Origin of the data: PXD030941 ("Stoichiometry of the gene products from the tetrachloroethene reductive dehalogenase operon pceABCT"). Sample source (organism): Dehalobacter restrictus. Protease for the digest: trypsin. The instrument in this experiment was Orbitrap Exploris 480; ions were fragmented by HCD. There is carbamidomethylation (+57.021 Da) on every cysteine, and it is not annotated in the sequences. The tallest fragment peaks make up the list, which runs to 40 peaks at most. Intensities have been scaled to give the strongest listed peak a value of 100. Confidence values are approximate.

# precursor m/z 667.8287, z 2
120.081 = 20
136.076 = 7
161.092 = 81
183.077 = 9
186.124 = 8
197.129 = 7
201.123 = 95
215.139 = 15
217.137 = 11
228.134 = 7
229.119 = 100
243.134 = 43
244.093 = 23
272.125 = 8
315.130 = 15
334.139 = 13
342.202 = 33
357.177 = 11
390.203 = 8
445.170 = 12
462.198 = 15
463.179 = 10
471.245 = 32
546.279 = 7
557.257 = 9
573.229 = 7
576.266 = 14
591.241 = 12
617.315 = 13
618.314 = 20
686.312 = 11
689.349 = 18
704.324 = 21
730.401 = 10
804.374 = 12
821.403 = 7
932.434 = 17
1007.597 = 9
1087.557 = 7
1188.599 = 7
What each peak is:
y2+ +AA 161.09
b2+ +DL 229.12
b3+ +I 342.20
b4+ +E 471.25
b5+ +F 618.31
b6+ +A 689.35
b7+ +D 804.37
b8+ +Q 932.43
y3-H2O+ 272.13
a2+ 201.12
int. IE-CO 215.14
int. IE 243.13
int. DQ 244.09
int. ADQ 315.13
int. FAD 334.14
int. DQL 357.18
int. IEF 390.20
int. FADQ 462.20
int. EFAD 463.18
F immonium 120.08
Proposed peptide: DLIEFADQLEAA, probability 99%
Elemental formula: C59H91N13O22; Mass error: +2.0 ppm; Share of listed intensity explained: 75%; Bond coverage: 8 of 11; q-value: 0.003; Source protein: Isocitrate dehydrogenase [NADP] (GQ588_09790, A0A857DJC6); Protein positions: 348-359; Measured neutral mass: 1333.643 Da; Termini: one end was not made by the enzyme